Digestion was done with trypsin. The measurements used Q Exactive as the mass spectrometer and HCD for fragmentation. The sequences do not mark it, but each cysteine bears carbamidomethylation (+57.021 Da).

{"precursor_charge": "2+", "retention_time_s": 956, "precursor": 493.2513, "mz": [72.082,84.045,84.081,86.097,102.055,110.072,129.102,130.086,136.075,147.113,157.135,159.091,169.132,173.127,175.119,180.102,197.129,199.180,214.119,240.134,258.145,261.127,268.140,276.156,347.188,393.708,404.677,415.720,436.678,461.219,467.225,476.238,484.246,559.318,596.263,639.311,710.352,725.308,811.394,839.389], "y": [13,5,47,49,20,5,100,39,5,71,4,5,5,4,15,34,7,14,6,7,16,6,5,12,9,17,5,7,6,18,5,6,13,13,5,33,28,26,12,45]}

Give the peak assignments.
147.11 = y1; 276.16 = y2; 347.19 = y3; 476.24 = y4; 268.14 = b2; 639.31 = b5; 710.35 = b6; 839.39 = b7; 129.10 = y1-H2O; 130.09 = y1-NH3; 258.15 = y2-H2O; 84.05 = a1; 811.39 = a7; 484.25 = precursor-H2O 2+; 84.08 = imm K-NH3; 86.10 = imm L/I; 102.06 = imm E

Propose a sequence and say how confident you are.
[Gln->pyro-Glu]-QRLEEAEK - 99%

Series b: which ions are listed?
b2, b5, b6 and b7.

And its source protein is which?
Troponin T (PSYICH_LOCUS3557, A0A9P0CMD6), residues 121 to 128.